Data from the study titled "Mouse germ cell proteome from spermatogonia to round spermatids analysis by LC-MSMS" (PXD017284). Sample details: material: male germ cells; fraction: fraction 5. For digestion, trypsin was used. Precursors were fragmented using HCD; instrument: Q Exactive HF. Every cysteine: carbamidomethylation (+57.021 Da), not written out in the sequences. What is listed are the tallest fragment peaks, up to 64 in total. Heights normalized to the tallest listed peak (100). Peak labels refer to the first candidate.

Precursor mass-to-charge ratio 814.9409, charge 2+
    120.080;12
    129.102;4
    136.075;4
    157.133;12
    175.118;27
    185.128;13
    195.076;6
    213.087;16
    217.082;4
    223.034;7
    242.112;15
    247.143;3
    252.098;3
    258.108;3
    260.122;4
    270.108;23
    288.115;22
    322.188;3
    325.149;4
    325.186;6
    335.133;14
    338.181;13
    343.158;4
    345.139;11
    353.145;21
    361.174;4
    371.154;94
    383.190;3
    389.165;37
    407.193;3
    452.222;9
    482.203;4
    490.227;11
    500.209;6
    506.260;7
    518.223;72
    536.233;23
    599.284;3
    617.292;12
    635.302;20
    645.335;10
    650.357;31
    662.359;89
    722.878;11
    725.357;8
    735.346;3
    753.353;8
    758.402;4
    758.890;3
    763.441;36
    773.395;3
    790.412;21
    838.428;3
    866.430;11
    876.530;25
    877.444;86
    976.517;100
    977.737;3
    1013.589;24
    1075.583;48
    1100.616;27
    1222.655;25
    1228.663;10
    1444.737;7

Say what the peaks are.
175.118 y1, 322.188 y2, 650.357 y5, 763.441 y6, 876.530 y7, 1013.589 y8, 1100.616 y9, 1228.663 y10, 1444.737 y12, 722.878 y12++, 758.402 y13++, 185.128 b2, 753.353 b7, 866.430 b8, 383.190 b4-H2O, 735.346 b7-H2O, 645.335 b12-H2O++, 157.133 a2, 725.357 a7, 338.181 int SHL, 345.139 int SEQ, 120.080 Imm-F

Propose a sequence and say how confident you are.
1) IASEQSHLISQLFR, fairly confident, 90%

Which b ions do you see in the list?
b2, b7 and b8.

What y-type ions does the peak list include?
y1, y2, y5, y6, y7, y8, y9, y10, y12 and y13.

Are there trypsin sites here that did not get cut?
None present.